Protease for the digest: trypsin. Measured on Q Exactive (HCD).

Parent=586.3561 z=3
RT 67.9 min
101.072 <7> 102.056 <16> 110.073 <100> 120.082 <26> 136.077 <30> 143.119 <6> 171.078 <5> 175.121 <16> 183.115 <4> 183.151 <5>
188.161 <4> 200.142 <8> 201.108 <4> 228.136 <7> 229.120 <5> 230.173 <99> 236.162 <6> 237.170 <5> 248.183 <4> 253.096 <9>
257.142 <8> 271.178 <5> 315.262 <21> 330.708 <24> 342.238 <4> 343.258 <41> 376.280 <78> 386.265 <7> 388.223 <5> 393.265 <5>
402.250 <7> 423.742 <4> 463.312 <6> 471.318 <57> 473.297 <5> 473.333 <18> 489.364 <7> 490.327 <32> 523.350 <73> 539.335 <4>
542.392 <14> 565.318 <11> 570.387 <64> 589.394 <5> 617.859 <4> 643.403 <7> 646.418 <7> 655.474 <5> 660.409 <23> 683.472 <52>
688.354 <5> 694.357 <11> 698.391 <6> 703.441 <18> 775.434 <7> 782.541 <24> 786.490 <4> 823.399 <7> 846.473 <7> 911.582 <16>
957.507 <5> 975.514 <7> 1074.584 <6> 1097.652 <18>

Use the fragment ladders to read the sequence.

With a charge of 3+, the precursor at m/z 586.3561 amounts to 1756.046 Da as a neutral molecule.

y ions, from the C-terminus, starting at water plus a proton (19.018):
y1 376.280: +357.262 = K(+229.16)
y2 523.350: +147.070 = F
y3 660.409: +137.059 = H
y4 775.434: +115.025 = D
y5 846.473: +71.039 = A
y6 975.514: +129.041 = E
y7 1074.584: +99.070 = V
Last y ion to MH+: 682.47 = a gap (residues unknown)

b ions, from the N-terminus, starting at a proton (1.007):
b1 343.258: +342.251 = L/I with the terminal +229.16
b2 471.318: +128.060 = Q
b3 570.387: +99.069 = V
b4 683.472: +113.085 = L/I
b5 782.541: +99.069 = V
b6 911.582: +129.041 = E
b ion 1097.652: +186.070 = a gap (could be W, or A + D, or E + G, in either order)
What remains between the final b ion and the whole peptide (MH+, less water)? 641.39 = a gap (residues unknown)

Matched to (tmt)-IQVLVEADHFK(tmt), 1756.029 Da calc. Caveat: nothing in these steps tells L from I.

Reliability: 0.99
Peak assignments:
mz,ion
376.280,y1 +K(tmt)
523.350,y2 +F
660.409,y3 +H
330.708,y3^2
775.434,y4 +D
388.223,y4^2
846.473,y5 +A
423.742,y5^2
975.514,y6 +E
1074.584,y7 +V
343.258,b1 +(tmt)-I
471.318,b2 +Q
570.387,b3 +V
683.472,b4 +L
782.541,b5 +V
911.582,b6 +E
1097.652,b8 +AD
617.859,b9^2 +H
957.507,y6-H2O
315.262,a1
542.392,a3
655.474,a4
200.142,int. QV-CO
228.136,int. QV
229.120,int. VE
253.096,int. DH
101.072,Q immonium
102.056,E immonium
110.073,H immonium
120.082,F immonium
230.173,tag ion